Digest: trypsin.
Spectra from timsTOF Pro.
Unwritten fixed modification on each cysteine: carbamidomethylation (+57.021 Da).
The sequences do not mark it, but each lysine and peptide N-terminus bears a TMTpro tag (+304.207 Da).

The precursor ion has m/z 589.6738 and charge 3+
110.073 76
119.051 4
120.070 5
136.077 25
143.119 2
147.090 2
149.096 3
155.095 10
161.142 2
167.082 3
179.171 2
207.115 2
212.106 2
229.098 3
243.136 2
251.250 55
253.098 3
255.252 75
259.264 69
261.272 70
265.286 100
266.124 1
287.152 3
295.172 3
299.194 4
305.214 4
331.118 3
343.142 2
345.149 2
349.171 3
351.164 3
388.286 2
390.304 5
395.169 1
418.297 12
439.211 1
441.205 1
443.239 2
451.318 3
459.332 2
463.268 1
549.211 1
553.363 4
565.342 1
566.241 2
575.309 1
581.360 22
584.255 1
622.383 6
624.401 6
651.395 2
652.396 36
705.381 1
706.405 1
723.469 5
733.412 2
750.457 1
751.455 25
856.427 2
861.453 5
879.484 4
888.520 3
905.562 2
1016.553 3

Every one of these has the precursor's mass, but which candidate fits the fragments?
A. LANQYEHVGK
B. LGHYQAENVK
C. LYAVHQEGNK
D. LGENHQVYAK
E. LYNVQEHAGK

LYAVHQEGNK (C).

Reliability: 0.99
Fragment matches: 110.073 [immonium H], 136.077 [immonium Y], 305.214 [intact tag], 390.304 [a1+], 395.169 [internal HQE], 418.297 [b1+], 451.318 [y1+], 553.363 [a2+], 581.360 [b2+], 622.383 [y3+], 624.401 [a3+], 652.396 [b3+], 733.412 [y4-H2O+], 879.484 [y5+], 888.520 [b5+]